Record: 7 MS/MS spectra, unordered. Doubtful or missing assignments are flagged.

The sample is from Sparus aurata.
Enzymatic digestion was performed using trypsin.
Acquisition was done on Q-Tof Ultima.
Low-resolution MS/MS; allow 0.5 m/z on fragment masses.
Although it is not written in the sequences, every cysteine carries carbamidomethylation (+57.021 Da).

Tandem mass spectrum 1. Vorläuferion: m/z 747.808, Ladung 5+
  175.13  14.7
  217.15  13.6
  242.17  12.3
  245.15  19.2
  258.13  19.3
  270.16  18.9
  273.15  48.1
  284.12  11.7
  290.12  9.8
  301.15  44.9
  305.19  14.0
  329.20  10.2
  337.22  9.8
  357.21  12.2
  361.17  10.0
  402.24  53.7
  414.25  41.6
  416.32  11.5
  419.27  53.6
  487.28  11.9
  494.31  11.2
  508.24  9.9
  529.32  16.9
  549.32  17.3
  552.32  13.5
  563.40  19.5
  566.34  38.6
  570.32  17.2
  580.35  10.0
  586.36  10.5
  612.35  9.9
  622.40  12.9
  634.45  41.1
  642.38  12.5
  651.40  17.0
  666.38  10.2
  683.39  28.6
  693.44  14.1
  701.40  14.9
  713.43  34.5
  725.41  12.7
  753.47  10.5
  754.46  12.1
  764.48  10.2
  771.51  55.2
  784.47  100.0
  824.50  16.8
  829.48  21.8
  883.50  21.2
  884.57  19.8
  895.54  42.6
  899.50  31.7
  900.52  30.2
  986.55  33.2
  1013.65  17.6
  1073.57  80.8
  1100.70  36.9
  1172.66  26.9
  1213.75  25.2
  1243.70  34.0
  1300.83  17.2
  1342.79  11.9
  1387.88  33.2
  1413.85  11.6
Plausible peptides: no peptide assigned

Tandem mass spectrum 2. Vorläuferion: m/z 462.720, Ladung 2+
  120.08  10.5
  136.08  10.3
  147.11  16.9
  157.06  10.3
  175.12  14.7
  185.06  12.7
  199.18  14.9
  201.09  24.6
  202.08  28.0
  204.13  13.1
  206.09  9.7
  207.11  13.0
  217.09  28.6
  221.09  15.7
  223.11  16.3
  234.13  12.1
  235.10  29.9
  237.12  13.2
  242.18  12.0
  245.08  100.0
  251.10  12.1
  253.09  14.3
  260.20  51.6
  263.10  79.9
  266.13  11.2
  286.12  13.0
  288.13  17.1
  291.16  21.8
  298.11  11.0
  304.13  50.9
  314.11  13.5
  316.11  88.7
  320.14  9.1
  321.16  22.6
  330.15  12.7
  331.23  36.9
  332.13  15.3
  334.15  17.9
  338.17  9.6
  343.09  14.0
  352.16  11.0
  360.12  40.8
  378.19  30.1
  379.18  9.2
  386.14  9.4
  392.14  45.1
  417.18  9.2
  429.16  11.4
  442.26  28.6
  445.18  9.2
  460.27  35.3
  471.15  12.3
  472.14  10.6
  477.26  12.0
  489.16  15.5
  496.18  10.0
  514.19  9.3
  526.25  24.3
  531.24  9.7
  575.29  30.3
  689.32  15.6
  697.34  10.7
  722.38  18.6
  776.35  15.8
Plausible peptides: no reliable match

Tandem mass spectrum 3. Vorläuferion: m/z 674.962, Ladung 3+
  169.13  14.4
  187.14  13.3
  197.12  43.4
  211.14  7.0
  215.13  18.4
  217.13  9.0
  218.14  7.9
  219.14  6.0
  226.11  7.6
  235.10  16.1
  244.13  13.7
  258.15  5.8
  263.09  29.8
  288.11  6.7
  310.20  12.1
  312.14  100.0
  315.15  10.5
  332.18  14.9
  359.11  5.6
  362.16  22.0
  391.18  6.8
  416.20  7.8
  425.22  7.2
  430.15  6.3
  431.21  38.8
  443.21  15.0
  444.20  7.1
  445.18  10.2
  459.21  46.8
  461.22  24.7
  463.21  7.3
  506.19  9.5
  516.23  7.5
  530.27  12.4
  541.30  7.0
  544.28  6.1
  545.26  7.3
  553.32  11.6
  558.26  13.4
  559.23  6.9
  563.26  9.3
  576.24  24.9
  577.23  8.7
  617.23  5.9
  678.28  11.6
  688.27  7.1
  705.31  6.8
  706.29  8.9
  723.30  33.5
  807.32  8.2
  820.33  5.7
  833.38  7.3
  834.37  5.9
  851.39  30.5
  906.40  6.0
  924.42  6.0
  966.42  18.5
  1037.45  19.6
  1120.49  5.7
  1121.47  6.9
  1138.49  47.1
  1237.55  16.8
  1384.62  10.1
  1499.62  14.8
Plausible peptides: unidentified

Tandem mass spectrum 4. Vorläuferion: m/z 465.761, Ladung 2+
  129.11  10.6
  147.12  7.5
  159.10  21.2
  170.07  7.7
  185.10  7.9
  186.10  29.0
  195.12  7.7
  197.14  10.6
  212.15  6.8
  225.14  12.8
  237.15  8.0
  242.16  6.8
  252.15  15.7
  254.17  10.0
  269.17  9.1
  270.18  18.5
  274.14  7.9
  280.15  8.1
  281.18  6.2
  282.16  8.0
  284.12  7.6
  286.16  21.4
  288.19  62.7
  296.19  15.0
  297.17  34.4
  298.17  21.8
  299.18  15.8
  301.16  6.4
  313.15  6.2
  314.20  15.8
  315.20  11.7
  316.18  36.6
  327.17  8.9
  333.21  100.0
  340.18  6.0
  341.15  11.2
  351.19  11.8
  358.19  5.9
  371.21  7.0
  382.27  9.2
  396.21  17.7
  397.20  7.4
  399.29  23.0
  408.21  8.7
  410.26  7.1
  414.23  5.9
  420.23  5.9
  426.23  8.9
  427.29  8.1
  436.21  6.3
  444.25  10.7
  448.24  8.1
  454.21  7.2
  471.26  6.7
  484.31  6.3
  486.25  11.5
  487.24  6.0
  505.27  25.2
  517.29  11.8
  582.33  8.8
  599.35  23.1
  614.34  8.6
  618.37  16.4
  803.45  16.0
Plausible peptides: no peptide assigned

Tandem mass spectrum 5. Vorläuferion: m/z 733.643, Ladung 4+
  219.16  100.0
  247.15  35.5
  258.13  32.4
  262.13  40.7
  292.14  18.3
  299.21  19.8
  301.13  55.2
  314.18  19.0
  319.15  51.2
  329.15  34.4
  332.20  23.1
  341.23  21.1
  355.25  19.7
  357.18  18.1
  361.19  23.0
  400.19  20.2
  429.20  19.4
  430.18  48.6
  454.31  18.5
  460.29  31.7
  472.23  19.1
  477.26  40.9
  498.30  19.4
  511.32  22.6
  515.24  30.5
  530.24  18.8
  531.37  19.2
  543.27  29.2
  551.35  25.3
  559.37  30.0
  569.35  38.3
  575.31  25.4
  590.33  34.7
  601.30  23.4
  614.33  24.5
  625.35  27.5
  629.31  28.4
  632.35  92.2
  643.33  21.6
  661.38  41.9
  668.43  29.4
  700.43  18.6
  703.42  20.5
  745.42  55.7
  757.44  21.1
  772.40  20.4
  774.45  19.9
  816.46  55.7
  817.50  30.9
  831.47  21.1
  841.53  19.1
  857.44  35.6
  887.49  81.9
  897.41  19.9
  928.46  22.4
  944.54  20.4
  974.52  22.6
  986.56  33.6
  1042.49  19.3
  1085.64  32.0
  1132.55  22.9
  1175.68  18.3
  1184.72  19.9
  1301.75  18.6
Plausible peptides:
1. VFNADVQEAWQKFLAVVVAALGKQYH (99%)
Interpreted peaks:
  219.16  100.0 = a2
  247.15  35.5 = b2
  258.13  32.4 = ?
  262.13  40.7 = ?
  292.14  18.3 = ?
  299.21  19.8 = ?
  301.13  55.2 = y2-H2O
  314.18  19.0 = ?
  319.15  51.2 = y2
  329.15  34.4 = ?
  332.20  23.1 = ?
  341.23  21.1 = ?
  355.25  19.7 = ?
  357.18  18.1 = ?
  361.19  23.0 = b3
  400.19  20.2 = ?
  429.20  19.4 = y3-H2O
  430.18  48.6 = y3-NH3
  454.31  18.5 = ?
  460.29  31.7 = ?
  472.23  19.1 = ?
  477.26  40.9 = ?
  498.30  19.4 = ?
  511.32  22.6 = ?
  515.24  30.5 = ?
  530.24  18.8 = b5-NH3
  531.37  19.2 = ?
  543.27  29.2 = ?
  551.35  25.3 = ?
  559.37  30.0 = ?
  569.35  38.3 = ?
  575.31  25.4 = y4
  590.33  34.7 = ?
  601.30  23.4 = ?
  614.33  24.5 = y5-H2O
  625.35  27.5 = ?
  629.31  28.4 = b6-NH3
  632.35  92.2 = y5
  643.33  21.6 = ?
  661.38  41.9 = ?
  668.43  29.4 = ?
  700.43  18.6 = ?
  703.42  20.5 = ?
  745.42  55.7 = y6
  757.44  21.1 = ?
  772.40  20.4 = ?
  774.45  19.9 = b7
  816.46  55.7 = y7
  817.50  30.9 = y7 isotope
  831.47  21.1 = ?
  841.53  19.1 = ?
  857.44  35.6 = ?
  887.49  81.9 = y8
  897.41  19.9 = ?
  928.46  22.4 = ?
  944.54  20.4 = ?
  974.52  22.6 = b9
  986.56  33.6 = y9
  1042.49  19.3 = ?
  1085.64  32.0 = y10
  1132.55  22.9 = a10
  1175.68  18.3 = ?
  1184.72  19.9 = y11
  1301.75  18.6 = ?

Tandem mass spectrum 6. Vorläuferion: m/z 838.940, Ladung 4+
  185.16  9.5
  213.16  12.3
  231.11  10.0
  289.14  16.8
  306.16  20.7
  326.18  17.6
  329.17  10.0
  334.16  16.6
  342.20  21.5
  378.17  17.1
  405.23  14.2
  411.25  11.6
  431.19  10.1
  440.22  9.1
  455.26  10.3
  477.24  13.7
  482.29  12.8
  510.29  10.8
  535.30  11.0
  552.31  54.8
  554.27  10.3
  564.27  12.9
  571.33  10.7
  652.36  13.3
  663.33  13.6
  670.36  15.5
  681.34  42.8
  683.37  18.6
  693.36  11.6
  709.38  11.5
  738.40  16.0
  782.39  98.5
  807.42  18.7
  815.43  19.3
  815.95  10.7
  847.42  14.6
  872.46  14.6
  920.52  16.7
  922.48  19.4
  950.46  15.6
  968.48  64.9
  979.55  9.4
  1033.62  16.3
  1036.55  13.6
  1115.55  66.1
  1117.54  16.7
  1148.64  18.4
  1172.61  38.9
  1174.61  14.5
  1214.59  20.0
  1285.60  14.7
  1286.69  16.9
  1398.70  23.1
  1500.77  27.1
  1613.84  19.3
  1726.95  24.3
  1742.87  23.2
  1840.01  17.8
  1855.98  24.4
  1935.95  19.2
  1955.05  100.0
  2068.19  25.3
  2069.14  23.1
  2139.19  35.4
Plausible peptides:
1. IVELSQIHLDRPVEPLDLAVFWTEFVMR (99%)
Interpreted peaks:
  185.16  9.5 = a2
  213.16  12.3 = b2
  231.11  10.0 = ?
  289.14  16.8 = y2-NH3
  306.16  20.7 = y2
  326.18  17.6 = ?
  329.17  10.0 = ?
  334.16  16.6 = ?
  342.20  21.5 = b3
  378.17  17.1 = ?
  405.23  14.2 = y3
  411.25  11.6 = ?
  431.19  10.1 = ?
  440.22  9.1 = ?
  455.26  10.3 = b4
  477.24  13.7 = ?
  482.29  12.8 = ?
  510.29  10.8 = ?
  535.30  11.0 = y4-NH3
  552.31  54.8 = y4
  554.27  10.3 = ?
  564.27  12.9 = ?
  571.33  10.7 = ?
  652.36  13.3 = b6-H2O or b17 3+
  663.33  13.6 = y5-H2O
  670.36  15.5 = b6
  681.34  42.8 = y5
  683.37  18.6 = ?
  693.36  11.6 = ?
  709.38  11.5 = ?
  738.40  16.0 = ?
  782.39  98.5 = y6
  807.42  18.7 = ?
  815.43  19.3 = b14 2+
  815.95  10.7 = ?
  847.42  14.6 = ?
  872.46  14.6 = ?
  920.52  16.7 = b8 or b16 2+
  922.48  19.4 = ?
  950.46  15.6 = y7-H2O
  968.48  64.9 = y7
  979.55  9.4 = ?
  1033.62  16.3 = b9
  1036.55  13.6 = ?
  1115.55  66.1 = y8
  1117.54  16.7 = ?
  1148.64  18.4 = b10
  1172.61  38.9 = ?
  1174.61  14.5 = ?
  1214.59  20.0 = y9
  1285.60  14.7 = y10
  1286.69  16.9 = b11-H2O or b22 2+
  1398.70  23.1 = y11
  1500.77  27.1 = b13
  1613.84  19.3 = ?
  1726.95  24.3 = b15
  1742.87  23.2 = ?
  1840.01  17.8 = b16
  1855.98  24.4 = ?
  1935.95  19.2 = ?
  1955.05  100.0 = b17
  2068.19  25.3 = b18
  2069.14  23.1 = b18 isotope
  2139.19  35.4 = b19

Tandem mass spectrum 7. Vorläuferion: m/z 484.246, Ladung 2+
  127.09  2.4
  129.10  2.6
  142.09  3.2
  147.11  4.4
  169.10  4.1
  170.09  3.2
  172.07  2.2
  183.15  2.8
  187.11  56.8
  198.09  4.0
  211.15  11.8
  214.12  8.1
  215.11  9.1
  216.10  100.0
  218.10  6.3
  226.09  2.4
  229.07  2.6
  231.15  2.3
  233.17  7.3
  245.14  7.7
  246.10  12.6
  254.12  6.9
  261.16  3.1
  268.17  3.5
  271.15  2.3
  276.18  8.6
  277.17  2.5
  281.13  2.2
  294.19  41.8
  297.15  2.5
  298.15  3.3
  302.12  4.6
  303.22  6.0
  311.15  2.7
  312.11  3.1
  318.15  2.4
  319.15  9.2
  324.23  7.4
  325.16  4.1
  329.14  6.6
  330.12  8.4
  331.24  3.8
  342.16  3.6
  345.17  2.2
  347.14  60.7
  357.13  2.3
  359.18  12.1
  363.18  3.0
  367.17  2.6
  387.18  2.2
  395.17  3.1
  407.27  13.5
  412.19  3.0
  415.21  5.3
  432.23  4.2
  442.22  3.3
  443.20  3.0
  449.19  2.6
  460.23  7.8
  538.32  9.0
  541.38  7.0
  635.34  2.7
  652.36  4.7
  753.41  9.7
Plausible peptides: unknown